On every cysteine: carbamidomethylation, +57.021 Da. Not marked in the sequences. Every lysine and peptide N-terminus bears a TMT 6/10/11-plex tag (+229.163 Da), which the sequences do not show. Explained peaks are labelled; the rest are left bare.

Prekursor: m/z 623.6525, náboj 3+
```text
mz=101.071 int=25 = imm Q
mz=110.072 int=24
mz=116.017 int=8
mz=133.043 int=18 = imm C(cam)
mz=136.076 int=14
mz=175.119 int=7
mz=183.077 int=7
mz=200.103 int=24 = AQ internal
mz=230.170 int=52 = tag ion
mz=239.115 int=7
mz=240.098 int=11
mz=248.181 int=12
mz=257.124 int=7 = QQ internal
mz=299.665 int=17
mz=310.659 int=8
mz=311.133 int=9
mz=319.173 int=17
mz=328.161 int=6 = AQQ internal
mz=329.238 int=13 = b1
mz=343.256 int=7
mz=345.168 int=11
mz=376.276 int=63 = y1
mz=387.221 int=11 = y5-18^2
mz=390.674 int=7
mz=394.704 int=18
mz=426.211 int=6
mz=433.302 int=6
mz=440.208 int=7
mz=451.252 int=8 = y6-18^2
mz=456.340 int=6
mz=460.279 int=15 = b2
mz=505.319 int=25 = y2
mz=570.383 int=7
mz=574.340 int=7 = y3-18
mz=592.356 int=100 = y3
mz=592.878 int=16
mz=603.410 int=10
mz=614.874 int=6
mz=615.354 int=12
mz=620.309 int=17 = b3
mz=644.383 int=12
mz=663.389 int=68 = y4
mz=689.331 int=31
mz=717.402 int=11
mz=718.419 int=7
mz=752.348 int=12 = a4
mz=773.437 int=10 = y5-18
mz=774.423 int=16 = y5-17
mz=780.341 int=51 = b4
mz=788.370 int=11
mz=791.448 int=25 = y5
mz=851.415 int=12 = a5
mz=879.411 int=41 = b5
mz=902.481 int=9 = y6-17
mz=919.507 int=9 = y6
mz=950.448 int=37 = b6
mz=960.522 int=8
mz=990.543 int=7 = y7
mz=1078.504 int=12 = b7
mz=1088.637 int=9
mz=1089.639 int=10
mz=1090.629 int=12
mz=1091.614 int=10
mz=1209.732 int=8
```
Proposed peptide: VMCCVAQQASEK (high, 99%)
Modifications: only the fixed ones
Molecular formula: C71[13C]8H135N19[15N]2O24S3
Calculated mass: 1867.9360 Da
Matched intensity: 64%
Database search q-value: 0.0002
Precursor neutral mass: 1867.936 Da

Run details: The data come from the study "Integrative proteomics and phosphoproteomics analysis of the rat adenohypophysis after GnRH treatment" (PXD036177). The sample was prepared from Rattus norvegicus. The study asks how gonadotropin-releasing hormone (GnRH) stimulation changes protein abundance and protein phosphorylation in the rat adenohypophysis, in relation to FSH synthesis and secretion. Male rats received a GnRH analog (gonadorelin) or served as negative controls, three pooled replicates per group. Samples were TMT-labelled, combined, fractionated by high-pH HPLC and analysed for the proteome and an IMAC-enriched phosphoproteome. Recorded for this sample: material: adenohypophysis; multiplexed conditions: negative control and GnRH (gonadorelin) treated. Cleaved with trypsin. The mass spectrometer used was Q Exactive HF, with HCD as the fragmentation method.